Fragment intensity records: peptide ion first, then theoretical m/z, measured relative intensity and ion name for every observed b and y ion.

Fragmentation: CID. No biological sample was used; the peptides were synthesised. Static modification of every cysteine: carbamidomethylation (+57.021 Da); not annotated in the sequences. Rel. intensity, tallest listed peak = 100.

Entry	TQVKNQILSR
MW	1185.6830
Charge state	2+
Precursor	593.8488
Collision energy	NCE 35
No.,ProductMz,rel. int.,ion
1,175.119,2,y1
2,230.114,44,b2
3,262.151,9,y2
4,286.164,1,b5^2
5,329.182,21,b3
6,350.193,1,b6^2
7,375.235,14,y3
8,429.761,10,y7^2
9,457.277,3,b4
10,463.277,1,b8^2
11,479.296,55,y8^2
12,488.319,12,y4
13,506.793,1,b9^2
14,543.325,4,y9^2
15,571.320,31,b5
16,616.378,21,y5
17,699.378,4,b6
18,730.421,100,y6
19,812.462,6,b7
20,858.516,76,y7
21,925.547,7,b8
22,957.584,60,y8
23,1012.579,3,b9
24,1085.643,1,y9
$$$$

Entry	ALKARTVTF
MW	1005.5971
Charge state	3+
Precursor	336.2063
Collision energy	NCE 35
No.,ProductMz,rel. int.,ion
1,157.115,2,b3^2
2,166.086,19,y1
3,185.128,2,b2
4,267.134,2,y2
5,270.684,1,b5^2
6,313.223,1,b3
7,321.208,6,b6^2
8,366.202,1,y3
9,370.742,6,b7^2
10,384.261,1,b4
11,421.266,100,b8^2
12,467.250,1,y4
13,468.287,1,y8^2
14,540.362,1,b5
15,623.351,1,y5
16,641.409,1,b6
17,740.478,1,b7
$$$$

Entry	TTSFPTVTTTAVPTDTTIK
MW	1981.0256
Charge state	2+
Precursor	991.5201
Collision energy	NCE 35
No.,ProductMz,rel. int.,ion
1,290.135,1,b3
2,361.245,1,y3
3,437.203,1,b4
4,462.292,1,y4
5,473.266,1,y9^2
6,523.790,1,y10^2
7,534.256,1,b5
8,577.319,1,y5
9,635.304,1,b6
10,678.367,1,y6
11,734.372,5,b7
12,773.422,24,y15^2
13,775.420,100,y7
14,835.420,2,b8
15,846.956,9,y16^2
16,874.488,32,y8
17,890.472,3,y17^2
18,936.467,2,b9
19,940.996,1,y18^2
20,945.525,17,y9
21,1037.515,1,b10
22,1046.573,13,y10
23,1108.552,5,b11
24,1147.620,16,y11
25,1207.620,15,b12
26,1248.668,55,y12
27,1304.673,1,b13
28,1347.737,5,y13
29,1448.784,3,y14
30,1545.837,30,y15
31,1692.905,1,y16
32,1722.843,1,b17
33,1779.938,1,y17
34,1835.927,1,b18
$$$$

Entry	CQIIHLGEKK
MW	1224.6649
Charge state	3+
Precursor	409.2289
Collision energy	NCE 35
No.,ProductMz,rel. int.,ion
1,138.108,1,y2^2
2,147.113,26,y1
3,202.629,1,y3^2
4,231.140,13,y4^2
5,275.208,40,y2
6,289.096,44,b2
7,326.665,67,b5^2
8,356.211,44,y6^2
9,383.207,23,b6^2
10,402.181,29,b3
11,404.250,6,y3
12,412.753,8,y7^2
13,461.272,62,y4
14,469.295,100,y8^2
15,476.239,69,b8^2
16,515.265,40,b4
17,533.324,19,y9^2
18,540.287,49,b9^2
19,574.356,56,y5
20,652.324,30,b5
21,711.415,9,y6
22,765.408,3,b6
23,822.429,2,b7
24,824.499,1,y7
25,937.583,1,y8
26,951.472,13,b8
$$$$

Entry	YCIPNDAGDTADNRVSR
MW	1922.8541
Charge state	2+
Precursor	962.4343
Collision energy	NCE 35
No.,ProductMz,rel. int.,ion
1,324.101,7,b2
2,361.219,2,y3
3,437.185,17,b3
4,459.741,8,y8^2
5,517.255,3,y9^2
6,517.320,3,y4
7,534.238,1,b4
8,581.284,43,y11^2
9,631.363,60,y5
10,638.797,2,y12^2
11,648.281,2,b5
12,744.345,26,y14^2
13,746.390,8,y6
14,763.308,18,b6
15,782.328,1,b14^2
16,800.887,16,y15^2
17,817.427,6,y7
18,834.345,20,b7
19,875.378,3,b16^2
20,880.903,10,y16^2
21,891.367,8,b8
22,918.475,100,y8
23,1006.393,17,b9
24,1033.502,3,y9
25,1090.524,3,y10
26,1107.441,2,b10
27,1161.561,56,y11
28,1178.478,2,b11
29,1276.588,4,y12
30,1293.505,22,b12
31,1390.631,1,y13
32,1487.683,5,y14
33,1563.649,3,b14
34,1662.718,2,b15
35,1749.750,7,b16
$$$$

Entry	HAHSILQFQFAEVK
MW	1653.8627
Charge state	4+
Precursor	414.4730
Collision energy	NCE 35
No.,ProductMz,rel. int.,ion
1,145.070,1,b4^3
2,147.113,1,y1
3,188.116,1,y3^2
4,209.103,4,b2
5,217.101,1,b4^2
6,220.459,1,b6^3
7,223.634,2,y4^2
8,246.181,4,y2
9,263.145,2,b7^3
10,273.643,1,b5^2
11,297.168,14,y5^2
12,312.168,9,b8^3
13,330.185,6,b6^2
14,346.162,1,b3
15,354.854,100,b9^3
16,361.198,4,y6^2
17,375.224,5,y3
18,394.214,87,b7^2
19,403.877,26,b10^3
20,427.556,6,b11^3
21,433.194,1,b4
22,434.732,2,y7^2
23,446.261,27,y4
24,467.748,36,b8^2
25,470.570,3,b12^3
26,498.761,1,y8^2
27,503.593,2,b13^3
28,506.609,1,y13^3
29,531.778,26,b9^2
30,546.278,2,b5
31,555.303,1,y9^2
32,593.329,81,y5
33,605.312,8,b10^2
34,640.830,1,b11^2
35,655.361,1,y11^2
36,659.362,5,b6
37,705.352,5,b12^2
38,721.388,3,y6
39,787.421,1,b7
40,868.456,1,y7
41,934.489,1,b8
42,996.515,1,y8
$$$$

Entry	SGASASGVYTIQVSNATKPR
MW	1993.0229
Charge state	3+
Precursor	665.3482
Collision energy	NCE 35
No.,ProductMz,rel. int.,ion
1,216.098,4,b3
2,251.161,1,y4^2
3,272.172,1,y2
4,303.130,4,b4
5,343.701,1,y6^2
6,374.167,9,b5
7,387.217,1,y7^2
8,400.267,1,y3
9,461.199,5,b6
10,500.780,3,y9^2
11,501.314,2,y4
12,518.221,1,b7
13,572.352,1,y5
14,607.846,5,y11^2
15,686.394,1,y6
16,689.378,26,y12^2
17,738.912,12,y13^2
18,767.423,84,y14^2
19,773.426,1,y7
20,780.352,1,b9
21,872.495,1,y8
22,881.400,13,b10
23,889.973,100,y17^2
24,910.463,1,b19^2
25,954.003,3,y19^2
26,994.484,1,b11
27,1000.553,1,y9
28,1122.543,1,b12
29,1214.685,1,y11
30,1308.643,1,b14
31,1377.749,1,y12
$$$$

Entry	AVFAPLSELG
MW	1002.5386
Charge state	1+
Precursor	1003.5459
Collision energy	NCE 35
No.,ProductMz,rel. int.,ion
1,318.166,1,y3
2,318.181,1,b3
3,389.218,2,b4
4,405.198,1,y4
5,486.271,3,b5
6,518.282,1,y5
7,599.355,13,b6
8,615.335,100,y6
9,686.372,42,y7
10,686.387,42,b7
11,815.430,48,b8
12,833.440,22,y8
13,928.514,95,b9
14,932.509,1,y9
$$$$